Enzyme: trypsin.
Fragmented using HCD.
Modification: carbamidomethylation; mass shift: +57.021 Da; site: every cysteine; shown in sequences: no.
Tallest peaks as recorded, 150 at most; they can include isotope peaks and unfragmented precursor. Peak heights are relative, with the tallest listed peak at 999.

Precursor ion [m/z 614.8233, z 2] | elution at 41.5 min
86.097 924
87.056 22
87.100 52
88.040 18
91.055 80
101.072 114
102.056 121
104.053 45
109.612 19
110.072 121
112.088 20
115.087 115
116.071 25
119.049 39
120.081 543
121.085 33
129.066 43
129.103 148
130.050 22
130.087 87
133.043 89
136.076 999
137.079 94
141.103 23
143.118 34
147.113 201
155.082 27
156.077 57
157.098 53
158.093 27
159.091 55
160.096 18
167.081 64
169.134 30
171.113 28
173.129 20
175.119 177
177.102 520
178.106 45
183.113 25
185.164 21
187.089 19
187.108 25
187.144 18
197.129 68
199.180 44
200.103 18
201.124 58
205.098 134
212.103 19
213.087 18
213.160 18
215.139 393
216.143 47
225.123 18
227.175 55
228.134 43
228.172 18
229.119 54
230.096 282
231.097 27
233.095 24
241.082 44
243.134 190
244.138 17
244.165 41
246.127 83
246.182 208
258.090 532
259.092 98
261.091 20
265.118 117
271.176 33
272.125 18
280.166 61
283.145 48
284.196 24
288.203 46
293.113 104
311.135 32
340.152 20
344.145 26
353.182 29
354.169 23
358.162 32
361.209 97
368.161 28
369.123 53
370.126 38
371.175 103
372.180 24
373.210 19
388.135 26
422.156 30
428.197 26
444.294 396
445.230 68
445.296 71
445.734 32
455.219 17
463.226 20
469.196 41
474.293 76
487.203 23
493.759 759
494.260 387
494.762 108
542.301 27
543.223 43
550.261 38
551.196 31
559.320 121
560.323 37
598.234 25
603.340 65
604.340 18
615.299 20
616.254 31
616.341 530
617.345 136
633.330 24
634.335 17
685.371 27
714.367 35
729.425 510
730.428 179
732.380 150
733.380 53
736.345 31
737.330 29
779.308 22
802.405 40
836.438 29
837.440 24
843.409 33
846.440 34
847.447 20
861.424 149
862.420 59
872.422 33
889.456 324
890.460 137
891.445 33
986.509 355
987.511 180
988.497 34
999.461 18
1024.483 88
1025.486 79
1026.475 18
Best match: LEPCLGN[Deamidated]GVLR (0.99)
Modified residues: deamidation on N7 | Formula: C52H89N15O17S | Calculated monoisotopic mass: 1227.6282 Da | Mass error: +3.2 ppm | Bonds covered: 7 of 10 | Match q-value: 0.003 | Precursor neutral mass: 1227.632 Da | Residues the ladder does not order: L1-E2, L5-G6, G8-V9
Peak assignments: 175.12 y1 +R, 288.20 y2 +L, 444.29 y4 +GV, 559.32 y5 +N[Deamidated], 280.17 y5++, 729.43 y7 +LG, 889.46 y8 +C, 445.23 y8++, 986.51 y9 +P, 493.76 y9++, 243.13 b2 +LE, 158.09 y1-NH3, 271.18 y2-NH3, 872.42 y8-NH3, 225.12 b2-H2O, 215.14 a2, 272.13 int N[Deamidated]GV, 371.18 int PCL, 428.20 int PCLG, 543.22 int PCLGN[Deamidated], 86.10 imm L/I, 102.06 imm E, 112.09 imm R-NH3, 133.04 imm C(cam), 87.10 imm L/I iso1, 216.14 a2 iso1, 244.14 b2 iso1, 372.18 int PCL iso1, 445.30 y4 iso1, 445.73 y8++ iso1, 494.26 y9++ iso1, 494.76 y9++ iso2, 560.32 y5 iso1, 730.43 y7 iso1, 890.46 y8 iso1, 987.51 y9 iso1